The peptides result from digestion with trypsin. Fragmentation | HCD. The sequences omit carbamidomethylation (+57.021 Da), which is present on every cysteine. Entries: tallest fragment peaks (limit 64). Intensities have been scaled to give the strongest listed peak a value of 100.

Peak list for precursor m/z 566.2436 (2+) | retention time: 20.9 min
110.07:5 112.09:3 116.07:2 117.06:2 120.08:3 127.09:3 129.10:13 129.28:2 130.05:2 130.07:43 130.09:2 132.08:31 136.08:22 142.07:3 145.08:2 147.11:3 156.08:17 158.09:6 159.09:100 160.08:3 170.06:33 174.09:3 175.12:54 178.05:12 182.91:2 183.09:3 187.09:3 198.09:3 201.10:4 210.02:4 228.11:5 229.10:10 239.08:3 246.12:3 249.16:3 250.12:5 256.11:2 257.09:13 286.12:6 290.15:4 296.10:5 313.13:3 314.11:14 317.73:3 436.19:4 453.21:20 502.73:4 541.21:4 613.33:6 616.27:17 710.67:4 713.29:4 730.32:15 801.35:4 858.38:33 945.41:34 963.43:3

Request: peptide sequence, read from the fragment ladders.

Precursor at m/z 566.2436 and 2+, hence neutral mass 1130.473 Da.

We read the y series from the C-terminus, starting from water plus a proton (19.018):
y1 175.12: +156.10 = R
y2 290.15: +115.03 = D
y3 453.21: +163.06 = Y
y4 616.27: +163.06 = Y
y6 801.35: +185.08 = a gap (could be A + N, or G + Q, in either order)
y7 858.38: +57.03 = G
y8 945.41: +87.03 = S
Beyond the last y ion, up to the whole peptide (MH+): 186.07 = W

Together the steps give WSG[185.08]YYDR, with each open stretch written as its mass.

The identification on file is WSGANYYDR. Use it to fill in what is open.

- AN: calculated 185.080, observed 185.08
Whole peptide: calculated 1130.478 Da, measured 1130.473.

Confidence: 0.99
Ion assignments: Imm-R-NH3 at 112.09, Imm-Y at 136.08, y1-NH3 at 158.09, Imm-W at 159.09, y1 at 175.12, a2 at 246.12, b2-H2O at 256.11, y2 at 290.15, b3-H2O at 313.13, y3-NH3 at 436.19, y3 at 453.21, y4 at 616.27, y5-NH3 at 713.29, y6 at 801.35, y7 at 858.38, y8 at 945.41